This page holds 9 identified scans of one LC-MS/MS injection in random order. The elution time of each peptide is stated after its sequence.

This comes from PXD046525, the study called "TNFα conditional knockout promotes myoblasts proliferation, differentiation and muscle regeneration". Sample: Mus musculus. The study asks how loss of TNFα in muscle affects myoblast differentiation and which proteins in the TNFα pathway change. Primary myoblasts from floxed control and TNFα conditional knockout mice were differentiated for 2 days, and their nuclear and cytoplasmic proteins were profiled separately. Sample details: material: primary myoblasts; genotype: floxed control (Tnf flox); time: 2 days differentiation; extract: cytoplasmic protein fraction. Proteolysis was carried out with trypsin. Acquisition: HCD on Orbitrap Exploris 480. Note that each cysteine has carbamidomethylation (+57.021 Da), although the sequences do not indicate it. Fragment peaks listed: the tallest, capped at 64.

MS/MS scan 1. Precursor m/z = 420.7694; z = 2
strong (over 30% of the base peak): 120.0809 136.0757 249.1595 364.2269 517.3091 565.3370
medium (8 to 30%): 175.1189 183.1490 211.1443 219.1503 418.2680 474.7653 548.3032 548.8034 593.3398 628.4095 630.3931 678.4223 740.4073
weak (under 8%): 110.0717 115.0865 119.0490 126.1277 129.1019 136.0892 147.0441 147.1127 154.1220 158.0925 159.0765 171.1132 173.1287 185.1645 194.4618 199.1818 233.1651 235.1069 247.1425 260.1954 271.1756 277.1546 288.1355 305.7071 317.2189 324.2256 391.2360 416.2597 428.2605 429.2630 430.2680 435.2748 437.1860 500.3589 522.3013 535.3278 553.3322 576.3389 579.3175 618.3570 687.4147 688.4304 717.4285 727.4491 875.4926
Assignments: 175.1189 (y1 +R); 416.2597 (y3 +QL); 517.3091 (y4 +T); 630.3931 (y5 +L); 727.4491 (y6 +P); 364.2269 (y6++); 211.1443 (b2 +LP); 324.2256 (b3 +L); 553.3322 (b5 +TQ); 158.0925 (y1-NH3); 271.1756 (y2-NH3); 535.3278 (b5-H2O); 183.1490 (a2)
Top candidate: LPLTQLR (confidence 0.99)
RT: 51.1 min

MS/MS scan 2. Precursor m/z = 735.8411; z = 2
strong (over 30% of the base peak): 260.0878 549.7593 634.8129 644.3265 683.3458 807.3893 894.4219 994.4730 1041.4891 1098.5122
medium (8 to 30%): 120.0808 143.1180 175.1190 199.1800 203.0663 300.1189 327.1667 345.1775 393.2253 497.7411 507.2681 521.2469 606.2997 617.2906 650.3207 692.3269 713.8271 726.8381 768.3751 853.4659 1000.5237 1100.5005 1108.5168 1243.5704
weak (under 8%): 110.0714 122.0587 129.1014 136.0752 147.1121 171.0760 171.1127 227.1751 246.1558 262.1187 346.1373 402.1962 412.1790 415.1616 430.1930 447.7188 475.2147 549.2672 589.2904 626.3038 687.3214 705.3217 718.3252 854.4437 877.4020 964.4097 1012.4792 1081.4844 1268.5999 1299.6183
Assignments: 175.1190 (y1 +R); 246.1558 (y2 +A); 393.2253 (y3 +F); 507.2681 (y4 +N); 644.3265 (y5 +H); 807.3893 (y6 +Y); 894.4219 (y7 +S); 447.7188 (y7++); 1041.4891 (y8 +F); 521.2469 (y8++); 1098.5122 (y9 +G); 549.7593 (y9++); 606.2997 (y10++ +L); 634.8129 (y11++ +G); 692.3269 (y12++ +D); 203.0663 (b2 +SD); 260.0878 (b3 +G); 430.1930 (b5 +LG); 964.4097 (b9); 877.4020 (y7-NH3); 1081.4844 (y9-NH3); 626.3038 (y11-NH3++); 412.1790 (b5-H2O); 402.1962 (a5); 726.8381 (prec-H2O++); 143.1180 (internal-GL-CO); 171.1127 (internal-GL); 262.1187 (internal-NF); 110.0714 (imm H); 120.0808 (imm F); 136.0752 (imm Y)
Top candidate: SDGLGFSYHNFAR (confidence 0.99)
RT: 44.7 min

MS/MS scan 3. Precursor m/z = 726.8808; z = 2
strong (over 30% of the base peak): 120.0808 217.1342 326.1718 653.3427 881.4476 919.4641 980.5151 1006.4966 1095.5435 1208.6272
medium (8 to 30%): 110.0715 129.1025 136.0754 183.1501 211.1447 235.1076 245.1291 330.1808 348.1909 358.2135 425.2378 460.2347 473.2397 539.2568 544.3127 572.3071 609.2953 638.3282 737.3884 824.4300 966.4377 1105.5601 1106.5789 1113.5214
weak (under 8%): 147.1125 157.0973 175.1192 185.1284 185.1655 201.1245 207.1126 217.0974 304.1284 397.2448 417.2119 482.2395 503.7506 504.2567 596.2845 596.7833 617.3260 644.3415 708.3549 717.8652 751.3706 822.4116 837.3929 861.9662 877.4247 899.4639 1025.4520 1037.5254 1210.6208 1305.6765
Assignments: 175.1192 (y1 +R); 482.2395 (y4 +YSG); 539.2568 (y5 +G); 638.3282 (y6 +V); 737.3884 (y7 +V); 824.4300 (y8 +S); 881.4476 (y9 +G); 980.5151 (y10 +V); 1095.5435 (y11 +D); 1208.6272 (y12 +L); 1305.6765 (y13 +P); 653.3427 (y13++); 245.1291 (b2 +FP); 358.2135 (b3 +L); 473.2397 (b4 +D); 572.3071 (b5 +V); 644.3415 (y13-H2O++); 217.1342 (a2); 544.3127 (a5); 717.8652 (prec-H2O++); 129.1025 (internal-VG-CO); 157.0973 (internal-VG); 183.1501 (internal-PL-CO); 211.1447 (internal-PL); 326.1718 (internal-PLD); 425.2378 (internal-PLDV); 120.0808 (imm F); 136.0754 (imm Y)
Top candidate: FPLDVGSVVGYSGR (confidence 0.99)
RT: 72.3 min

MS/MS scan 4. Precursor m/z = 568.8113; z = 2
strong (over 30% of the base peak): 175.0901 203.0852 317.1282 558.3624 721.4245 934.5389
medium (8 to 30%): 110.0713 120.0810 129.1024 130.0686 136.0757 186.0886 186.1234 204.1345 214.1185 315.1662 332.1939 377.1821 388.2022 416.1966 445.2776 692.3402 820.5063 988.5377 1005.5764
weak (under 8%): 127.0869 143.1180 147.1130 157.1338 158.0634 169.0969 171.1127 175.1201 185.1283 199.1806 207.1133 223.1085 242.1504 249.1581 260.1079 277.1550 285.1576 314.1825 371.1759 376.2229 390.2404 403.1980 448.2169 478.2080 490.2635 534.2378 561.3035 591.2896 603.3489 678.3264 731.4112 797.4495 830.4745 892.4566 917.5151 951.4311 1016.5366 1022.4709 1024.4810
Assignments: 147.1130 (y1 +K); 204.1345 (y2 +G); 332.1939 (y3 +Q); 445.2776 (y4 +I); 558.3624 (y5 +L); 721.4245 (y6 +Y); 934.5389 (y8 +NV); 1005.5764 (y9 +A); 203.0852 (b2 +MA); 317.1282 (b3 +N); 416.1966 (b4 +V); 692.3402 (b6 +YL); 129.1024 (y1-H2O); 186.1234 (y2-H2O); 314.1825 (y3-H2O); 315.1662 (y3-NH3); 917.5151 (y8-NH3); 175.0901 (a2); 388.2022 (a4); 186.0886 (internal-AN); 214.1185 (internal-NV); 242.1504 (internal-IQ); 249.1581 (internal-YL-CO); 277.1550 (internal-YL); 285.1576 (internal-ANV); 376.2229 (internal-VYL); 377.1821 (internal-NVY); 390.2404 (internal-YLI); 448.2169 (internal-ANVY); 490.2635 (internal-NVYL); 136.0757 (imm Y)
Top candidate: MANVYLIQGK (confidence 0.99)
RT: 42.4 min

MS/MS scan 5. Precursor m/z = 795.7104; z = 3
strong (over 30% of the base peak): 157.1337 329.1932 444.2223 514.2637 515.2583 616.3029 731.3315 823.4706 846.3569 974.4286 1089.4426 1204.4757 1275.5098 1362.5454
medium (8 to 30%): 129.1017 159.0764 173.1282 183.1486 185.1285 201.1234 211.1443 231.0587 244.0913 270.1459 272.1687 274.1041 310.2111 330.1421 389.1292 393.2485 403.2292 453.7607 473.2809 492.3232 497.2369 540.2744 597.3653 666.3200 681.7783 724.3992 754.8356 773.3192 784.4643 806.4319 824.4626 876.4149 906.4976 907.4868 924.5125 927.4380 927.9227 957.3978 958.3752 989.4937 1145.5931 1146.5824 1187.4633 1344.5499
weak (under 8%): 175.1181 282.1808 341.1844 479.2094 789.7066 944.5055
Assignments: 175.1181 (y1 +R); 272.1687 (y2 +P); 329.1932 (y3 +G); 444.2223 (y4 +N[Deamidated]); 515.2583 (y5 +A); 616.3029 (y6 +T); 731.3315 (y7 +D); 846.3569 (y8 +D); 974.4286 (y9 +Q); 1089.4426 (y10 +D); 1204.4757 (y11 +D); 1275.5098 (y12 +A); 1362.5454 (y13 +S); 681.7783 (y13++); 185.1285 (b2 +AL); 514.2637 (b5 +SNQ); 724.3992 (b7 +PI); 823.4706 (b8 +V); 924.5125 (b9 +T); 957.3978 (y9-NH3); 1187.4633 (y11-NH3); 1344.5499 (y13-H2O); 773.3192 (y15-NH3++); 927.4380 (y18-H2O++); 927.9227 (y18-NH3++); 497.2369 (b5-NH3); 806.4319 (b8-NH3); 906.4976 (b9-H2O); 907.4868 (b9-NH3); 157.1337 (a2); 789.7066 (prec-H2O+++); 159.0764 (internal-SA); 173.1282 (internal-LS-CO); 183.1486 (internal-PI-CO); 201.1234 (internal-LS); 211.1443 (internal-PI); 244.0913 (internal-DQ); 274.1041 (internal-SAD); 310.2111 (internal-PIV); 330.1421 (internal-SNQ); 389.1292 (internal-SADD); 597.3653 (internal-PIVTVS)
Top candidate: ALSNQPIVTVSADDQDDTAN[Deamidated]GPR (confidence 0.99)
RT: 44.0 min

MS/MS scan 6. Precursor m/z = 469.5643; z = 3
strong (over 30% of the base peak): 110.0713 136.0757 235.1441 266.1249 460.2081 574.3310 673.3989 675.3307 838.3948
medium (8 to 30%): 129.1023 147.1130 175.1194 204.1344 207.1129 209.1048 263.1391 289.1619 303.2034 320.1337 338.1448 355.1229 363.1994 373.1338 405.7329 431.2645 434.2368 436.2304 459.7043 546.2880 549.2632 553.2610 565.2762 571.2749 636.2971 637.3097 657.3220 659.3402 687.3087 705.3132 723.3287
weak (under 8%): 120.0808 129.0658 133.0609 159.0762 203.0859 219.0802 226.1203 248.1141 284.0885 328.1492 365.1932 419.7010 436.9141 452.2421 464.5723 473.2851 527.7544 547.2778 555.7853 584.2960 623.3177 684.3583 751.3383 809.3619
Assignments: 175.1194 (y1 +R); 363.1994 (y3 +ST); 434.2368 (y4 +A); 549.2632 (y5 +D); 636.2971 (y6 +S); 723.3287 (y7 +S); 571.2749 (b5); 684.3583 (b6 +L); 705.3132 (y7-H2O); 226.1203 (b2-H2O); 553.2610 (b5-H2O)
Top candidate: DKPETLSSDASTR (confidence 0.99)
RT: 10.2 min

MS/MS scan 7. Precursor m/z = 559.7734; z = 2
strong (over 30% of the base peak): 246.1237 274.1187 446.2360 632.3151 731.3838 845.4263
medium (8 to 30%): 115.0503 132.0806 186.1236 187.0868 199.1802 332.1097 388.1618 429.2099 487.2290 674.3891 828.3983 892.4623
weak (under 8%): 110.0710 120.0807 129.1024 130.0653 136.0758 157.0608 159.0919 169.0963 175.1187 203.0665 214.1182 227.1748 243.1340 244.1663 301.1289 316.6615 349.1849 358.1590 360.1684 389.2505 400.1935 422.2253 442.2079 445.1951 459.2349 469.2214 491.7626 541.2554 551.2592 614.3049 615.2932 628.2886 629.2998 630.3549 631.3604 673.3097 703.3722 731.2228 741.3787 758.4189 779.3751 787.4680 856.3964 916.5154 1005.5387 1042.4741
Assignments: 175.1187 (y1 +R); 349.1849 (y3 +SS); 446.2360 (y4 +P); 632.3151 (y5 +W); 316.6615 (y5++); 731.3838 (y6 +V); 845.4263 (y7 +N); 274.1187 (b2 +SW); 388.1618 (b3 +N); 487.2290 (b4 +V); 673.3097 (b5 +W); 429.2099 (y4-NH3); 614.3049 (y5-H2O); 615.2932 (y5-NH3); 828.3983 (y7-NH3); 469.2214 (b4-H2O); 246.1237 (a2); 360.1684 (a3); 459.2349 (a4); 551.2592 (prec-NH3++); 186.1236 (internal-NV-CO); 214.1182 (internal-NV); 301.1289 (internal-WN); 159.0919 (imm W)
Top candidate: SWNVWPSSR (confidence 0.99)
RT: 51.6 min

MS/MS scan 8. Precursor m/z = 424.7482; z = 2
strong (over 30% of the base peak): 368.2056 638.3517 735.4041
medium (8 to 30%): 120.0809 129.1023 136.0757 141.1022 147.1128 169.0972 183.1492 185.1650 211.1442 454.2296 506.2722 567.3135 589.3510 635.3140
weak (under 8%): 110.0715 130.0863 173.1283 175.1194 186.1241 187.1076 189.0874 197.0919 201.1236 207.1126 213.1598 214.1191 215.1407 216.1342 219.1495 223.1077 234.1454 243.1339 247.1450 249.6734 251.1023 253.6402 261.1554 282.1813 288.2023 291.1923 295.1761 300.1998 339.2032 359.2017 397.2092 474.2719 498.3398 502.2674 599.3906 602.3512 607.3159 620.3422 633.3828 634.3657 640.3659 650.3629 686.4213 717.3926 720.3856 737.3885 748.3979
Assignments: 147.1128 (y1 +K); 234.1454 (y2 +S); 397.2092 (y3 +Y); 454.2296 (y4 +G); 567.3135 (y5 +L); 638.3517 (y6 +A); 735.4041 (y7 +P); 368.2056 (y7++); 211.1442 (b2 +LP); 282.1813 (b3 +A); 129.1023 (y1-H2O); 130.0863 (y1-NH3); 216.1342 (y2-H2O); 620.3422 (y6-H2O); 717.3926 (y7-H2O); 359.2017 (y7-H2O++); 183.1492 (a2); 141.1022 (internal-PA-CO); 169.0972 (internal-PA); 223.1077 (internal-YS-CO); 251.1023 (internal-YS); 339.2032 (internal-PALG); 502.2674 (internal-PALGY); 136.0757 (imm Y)
Top candidate: LPALGYSK (confidence 0.99)
RT: 31.6 min

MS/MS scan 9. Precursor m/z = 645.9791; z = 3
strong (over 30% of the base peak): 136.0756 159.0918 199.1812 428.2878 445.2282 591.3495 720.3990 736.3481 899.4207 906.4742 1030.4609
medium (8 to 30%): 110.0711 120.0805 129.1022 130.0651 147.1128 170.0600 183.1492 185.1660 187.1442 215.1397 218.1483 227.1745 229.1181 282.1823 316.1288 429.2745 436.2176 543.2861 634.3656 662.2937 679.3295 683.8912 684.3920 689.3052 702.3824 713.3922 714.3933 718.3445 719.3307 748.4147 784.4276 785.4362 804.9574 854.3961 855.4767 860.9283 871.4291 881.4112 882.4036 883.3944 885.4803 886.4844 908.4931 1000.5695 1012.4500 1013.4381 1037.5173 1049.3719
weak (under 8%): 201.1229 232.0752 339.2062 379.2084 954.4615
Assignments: 147.1128 (y1 +K); 218.1483 (y2 +A); 428.2878 (y4 +PI); 591.3495 (y5 +Y); 720.3990 (y6 +E); 906.4742 (y7 +W); 1037.5173 (y8 +M); 379.2084 (b3 +QLH); 679.3295 (b6 +GGW); 736.3481 (b7 +G); 899.4207 (b8 +Y); 1030.4609 (b9 +M); 129.1022 (y1-H2O); 201.1229 (y2-NH3); 702.3824 (y6-H2O); 445.2282 (y7-NH3++); 662.2937 (b6-NH3); 718.3445 (b7-H2O); 719.3307 (b7-NH3); 881.4112 (b8-H2O); 882.4036 (b8-NH3); 1012.4500 (b9-H2O); 1013.4381 (b9-NH3); 282.1823 (internal-PIA); 316.1288 (internal-WE); 110.0711 (imm H); 136.0756 (imm Y); 159.0918 (imm W)
Top candidate: QLHGGWGYMWEYPIAK (confidence 0.99)
RT: 72.3 min